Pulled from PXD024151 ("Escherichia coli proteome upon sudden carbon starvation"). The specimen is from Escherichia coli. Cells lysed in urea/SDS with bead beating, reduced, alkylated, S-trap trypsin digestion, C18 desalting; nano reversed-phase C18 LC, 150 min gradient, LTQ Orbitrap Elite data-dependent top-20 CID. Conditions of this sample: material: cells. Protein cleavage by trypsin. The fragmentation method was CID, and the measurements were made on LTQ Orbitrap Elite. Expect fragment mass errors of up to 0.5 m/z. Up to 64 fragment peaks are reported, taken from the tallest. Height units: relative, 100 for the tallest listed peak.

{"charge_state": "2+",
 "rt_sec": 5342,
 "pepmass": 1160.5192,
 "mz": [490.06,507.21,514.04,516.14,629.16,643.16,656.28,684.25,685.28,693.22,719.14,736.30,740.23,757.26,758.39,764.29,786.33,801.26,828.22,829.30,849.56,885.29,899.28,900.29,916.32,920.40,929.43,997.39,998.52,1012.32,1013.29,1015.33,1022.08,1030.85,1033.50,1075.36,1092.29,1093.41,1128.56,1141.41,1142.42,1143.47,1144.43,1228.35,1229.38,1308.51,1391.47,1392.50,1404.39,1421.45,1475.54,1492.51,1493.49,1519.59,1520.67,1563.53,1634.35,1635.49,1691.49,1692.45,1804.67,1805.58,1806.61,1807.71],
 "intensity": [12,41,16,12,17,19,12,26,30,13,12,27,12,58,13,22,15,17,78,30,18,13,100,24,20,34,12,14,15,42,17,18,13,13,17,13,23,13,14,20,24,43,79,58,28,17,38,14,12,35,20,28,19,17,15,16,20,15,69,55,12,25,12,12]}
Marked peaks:
514.04,y4
643.16,y5 +E
757.26,y6 +N
828.22,y7 +A
899.28,y8 +A
1012.32,y9 +L
1141.41,y10 +E
1228.35,y11 +S
1391.47,y12 +Y
1519.59,y13 +Q
1691.49,y15 +GD
1804.67,y16 +L
1030.85,y18^2+ +QQ
516.14,b4
629.16,b5 +L
801.26,b7 +GD
1092.29,b9 +QY
1308.51,b11 +SE
1421.45,b12 +L
1492.51,b13 +A
1563.53,b14 +A
740.23,y6-NH3
1075.36,b9-NH3
1404.39,b12-NH3
1475.54,b13-NH3
758.39,y6 isotope
829.30,y7 isotope
900.29,y8 isotope
1013.29,y9 isotope
1093.41,b9 isotope
1229.38,y11 isotope
1392.50,y12 isotope
1493.49,b13 isotope
1520.67,y13 isotope
1692.45,y15 isotope
Proposed sequence: MQQQLGDQYSELAANEGYM[+15.9949]K, high
Modified residues: oxidation on M19 | Molecular formula: C97H150N26O36S2 | Theoretical neutral mass: 2319.0147 Da | Precursor mass error: +3.9 ppm | Matched intensity: 61% | Bond coverage: 13 of 19 | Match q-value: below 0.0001 | From protein: Periplasmic chaperone PpiD (ppiD, P0ADY1) | Residues: 66-85 | Organism: Escherichia coli | Measured neutral mass: 2319.024 Da | Order not shown by the fragments: M1-Q2, G6-D7, G17-K20